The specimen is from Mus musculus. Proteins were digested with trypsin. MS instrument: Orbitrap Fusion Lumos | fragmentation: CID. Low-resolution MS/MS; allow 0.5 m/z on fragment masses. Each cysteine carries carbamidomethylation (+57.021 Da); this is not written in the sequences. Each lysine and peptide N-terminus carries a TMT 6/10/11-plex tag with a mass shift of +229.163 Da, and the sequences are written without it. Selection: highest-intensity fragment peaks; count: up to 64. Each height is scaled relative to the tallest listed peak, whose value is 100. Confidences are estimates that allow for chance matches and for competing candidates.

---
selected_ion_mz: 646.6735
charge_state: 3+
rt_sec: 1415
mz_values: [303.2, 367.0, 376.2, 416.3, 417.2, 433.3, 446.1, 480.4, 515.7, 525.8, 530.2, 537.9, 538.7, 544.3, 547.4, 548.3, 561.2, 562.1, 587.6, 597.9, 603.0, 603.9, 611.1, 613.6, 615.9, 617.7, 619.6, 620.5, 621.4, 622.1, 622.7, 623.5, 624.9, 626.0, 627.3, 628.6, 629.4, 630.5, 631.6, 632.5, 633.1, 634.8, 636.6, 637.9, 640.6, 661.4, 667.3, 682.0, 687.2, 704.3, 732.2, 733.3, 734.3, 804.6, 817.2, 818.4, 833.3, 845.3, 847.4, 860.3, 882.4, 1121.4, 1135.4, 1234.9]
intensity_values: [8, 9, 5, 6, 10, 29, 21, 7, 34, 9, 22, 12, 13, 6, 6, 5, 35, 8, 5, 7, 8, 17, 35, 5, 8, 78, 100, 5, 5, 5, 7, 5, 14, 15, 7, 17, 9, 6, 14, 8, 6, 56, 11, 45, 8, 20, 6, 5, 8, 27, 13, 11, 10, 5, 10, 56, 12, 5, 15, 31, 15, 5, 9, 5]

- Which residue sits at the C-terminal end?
  R, that is, arginine.

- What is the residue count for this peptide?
  The peptide is 16 residues long.

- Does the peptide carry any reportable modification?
  No, there is none to report.

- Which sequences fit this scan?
  1. ATQGFVGCALSSNIQR (0.99)

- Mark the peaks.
  - 416.3: y3
- 417.2: b6 2+
- 515.7: y9-H2O 2+
- 525.8: b8 2+
- 530.2: y4 or b3
- 544.3: y10-H2O 2+
- 561.2: b9 2+
- 603.0: y11 2+
- 617.7: b10 2+
- 640.6: p-H2O 3+
- 661.4: b11 2+
- 667.3: y12-H2O 2+
- 687.2: y6-NH3
- 704.3: y6
- 817.2: y7
- 818.4: b14 2+
- 833.3: b6
- 882.4: b15 2+
- 1121.4: b9

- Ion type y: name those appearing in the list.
  y3, y6, y7 and y11.